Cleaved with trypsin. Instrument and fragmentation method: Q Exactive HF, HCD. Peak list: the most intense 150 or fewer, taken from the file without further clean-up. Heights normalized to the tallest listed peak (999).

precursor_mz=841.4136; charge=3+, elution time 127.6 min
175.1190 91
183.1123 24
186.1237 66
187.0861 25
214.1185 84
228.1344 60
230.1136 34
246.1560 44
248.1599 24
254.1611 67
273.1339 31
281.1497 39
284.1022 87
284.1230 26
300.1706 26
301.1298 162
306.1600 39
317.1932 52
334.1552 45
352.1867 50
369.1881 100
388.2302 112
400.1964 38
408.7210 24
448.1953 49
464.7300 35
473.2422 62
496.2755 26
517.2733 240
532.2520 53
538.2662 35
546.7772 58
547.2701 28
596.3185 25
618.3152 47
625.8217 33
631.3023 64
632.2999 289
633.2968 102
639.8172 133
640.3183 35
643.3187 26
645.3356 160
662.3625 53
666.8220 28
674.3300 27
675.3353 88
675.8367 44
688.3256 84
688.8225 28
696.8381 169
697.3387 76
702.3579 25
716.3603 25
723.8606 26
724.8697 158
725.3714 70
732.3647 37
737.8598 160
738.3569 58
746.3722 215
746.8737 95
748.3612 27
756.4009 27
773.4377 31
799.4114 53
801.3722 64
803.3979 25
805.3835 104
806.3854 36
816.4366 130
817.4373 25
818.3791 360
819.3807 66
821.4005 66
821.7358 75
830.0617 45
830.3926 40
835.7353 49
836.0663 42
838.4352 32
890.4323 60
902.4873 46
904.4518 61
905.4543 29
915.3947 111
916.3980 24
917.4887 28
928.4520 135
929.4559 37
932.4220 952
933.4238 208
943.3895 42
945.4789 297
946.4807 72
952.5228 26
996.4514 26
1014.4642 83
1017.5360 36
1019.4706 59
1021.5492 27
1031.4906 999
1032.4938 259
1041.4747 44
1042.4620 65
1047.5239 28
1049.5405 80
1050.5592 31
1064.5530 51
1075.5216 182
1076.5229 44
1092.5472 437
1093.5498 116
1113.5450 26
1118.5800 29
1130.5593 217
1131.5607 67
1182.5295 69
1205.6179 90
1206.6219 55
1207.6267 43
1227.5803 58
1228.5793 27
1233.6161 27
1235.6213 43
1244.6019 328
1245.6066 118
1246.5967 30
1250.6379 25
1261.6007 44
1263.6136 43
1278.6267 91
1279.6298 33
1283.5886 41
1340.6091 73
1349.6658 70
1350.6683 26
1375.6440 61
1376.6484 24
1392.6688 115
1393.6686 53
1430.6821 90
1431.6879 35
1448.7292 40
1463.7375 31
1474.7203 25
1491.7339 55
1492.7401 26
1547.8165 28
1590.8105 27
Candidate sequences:
1. RPDYIK[Carbamyl]EFWNVVNWDEAAAR (very likely)
PTMs: carbamylation on K6
Precursor error: +2.0 ppm
Cleavages seen: 18 of 19
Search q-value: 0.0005
Neutral mass: 2521.219 Da
Identified fragments:
y1 175.1190
internal-NV-CO 186.1237
internal-NV 214.1185
y2 246.1560
b2 254.1611
internal-WN-CO 273.1339
internal-WN 301.1298
internal-FW-CO 306.1600
y3 317.1932
internal-FW 334.1552
b3 369.1881
y4 388.2302
internal-WNV 400.1964
b6++ 408.7210
internal-FWN 448.1953
b7-NH3++ 464.7300
b7++ 473.2422
y5 517.2733
b4 532.2520
b8-NH3++ 538.2662
b8++ 546.7772
internal-FWNV 547.2701
b9-NH3++ 631.3023
y6 632.2999
b9++ 639.8172
b9++ isotope 640.3183
b5 645.3356
b10-NH3++ 688.3256
b10-NH3++ isotope 688.8225
b10++ 696.8381
b10++ isotope 697.3387
b11-NH3++ 737.8598
b11-NH3++ isotope 738.3569
b11++ 746.3722
b11++ isotope 746.8737
b6-NH3 799.4114
b6 816.4366
b6 isotope 817.4373
y7 818.3791
y7 isotope 819.3807
precursor-NH3+++ 835.7353
precursor-NH3+++ isotope 836.0663
y8-NH3 915.3947
y8-NH3 isotope 916.3980
a7 917.4887
b7-NH3 928.4520
b7-NH3 isotope 929.4559
y8 932.4220
y8 isotope 933.4238
b7 945.4789
b7 isotope 946.4807
y9-NH3 1014.4642
y9 1031.4906
y9 isotope 1032.4938
a8 1064.5530
b8-NH3 1075.5216
b8-NH3 isotope 1076.5229
b8 1092.5472
b8 isotope 1093.5498
y10 1130.5593
y10 isotope 1131.5607
y11-NH3 1227.5803
y11-NH3 isotope 1228.5793
y11 1244.6019
y11 isotope 1245.6066
a9 1250.6379
b9-NH3 1261.6007
b9 1278.6267
b9 isotope 1279.6298
b10-NH3 1375.6440
b10-NH3 isotope 1376.6484
b10 1392.6688
b10 isotope 1393.6686
y12 1430.6821
y12 isotope 1431.6879
a11 1463.7375
b11-NH3 1474.7203
b11 1491.7339
b11 isotope 1492.7401
b12 1590.8105